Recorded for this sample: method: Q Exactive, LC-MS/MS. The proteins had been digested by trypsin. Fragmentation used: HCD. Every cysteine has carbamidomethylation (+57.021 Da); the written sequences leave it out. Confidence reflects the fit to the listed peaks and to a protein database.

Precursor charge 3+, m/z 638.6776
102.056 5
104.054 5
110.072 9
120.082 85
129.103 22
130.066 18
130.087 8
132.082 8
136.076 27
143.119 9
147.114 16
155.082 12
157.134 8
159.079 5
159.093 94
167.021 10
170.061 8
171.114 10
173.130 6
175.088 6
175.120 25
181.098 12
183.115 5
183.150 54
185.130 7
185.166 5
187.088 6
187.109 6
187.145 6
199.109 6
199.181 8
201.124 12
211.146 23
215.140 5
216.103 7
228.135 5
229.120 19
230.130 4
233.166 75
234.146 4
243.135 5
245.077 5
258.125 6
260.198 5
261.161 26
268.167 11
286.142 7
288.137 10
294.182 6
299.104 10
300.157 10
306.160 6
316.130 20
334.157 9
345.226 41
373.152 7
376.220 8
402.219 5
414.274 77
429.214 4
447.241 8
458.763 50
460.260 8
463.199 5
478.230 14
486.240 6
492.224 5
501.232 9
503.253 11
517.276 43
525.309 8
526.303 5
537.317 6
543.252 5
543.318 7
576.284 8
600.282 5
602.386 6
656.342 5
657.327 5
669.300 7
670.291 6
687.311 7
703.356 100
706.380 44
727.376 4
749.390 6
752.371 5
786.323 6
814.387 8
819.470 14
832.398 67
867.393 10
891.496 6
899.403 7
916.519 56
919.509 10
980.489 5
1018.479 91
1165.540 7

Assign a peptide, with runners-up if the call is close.
IN[Deamidated]AWNSPTLPIYEPGLK
Reliability: confident

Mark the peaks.
imm E: 102.06
y1-H2O: 129.10
y1-NH3: 130.09
imm Y: 136.08
y1: 147.11
imm W: 159.09
a2: 201.12
b2: 229.12
y2: 260.20
int PGL: 268.17
int SPT: 286.14
b3: 300.16
int N[Deamidated]AW: 373.15
y4: 414.27
y8^2+: 458.76
b4: 486.24
int PIYE: 503.25
y5-H2O: 525.31
y5: 543.32
b5: 600.28
int PIYEPG: 657.33
b6-H2O: 669.30
b6-NH3: 670.29
b6: 687.31
y6: 706.38
y7: 819.47
y8: 916.52
b9-H2O: 980.49

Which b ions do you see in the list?
b2, b3, b4, b5 and b6.

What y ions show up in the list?
y1, y2, y4, y5, y6, y7 and y8.

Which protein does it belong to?
UDP-glucose 6-dehydrogenase (UGDH, O60701), residues 42 to 58.

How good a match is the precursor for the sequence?
Error in ppm: +9.1 (calculated m/z 638.6718).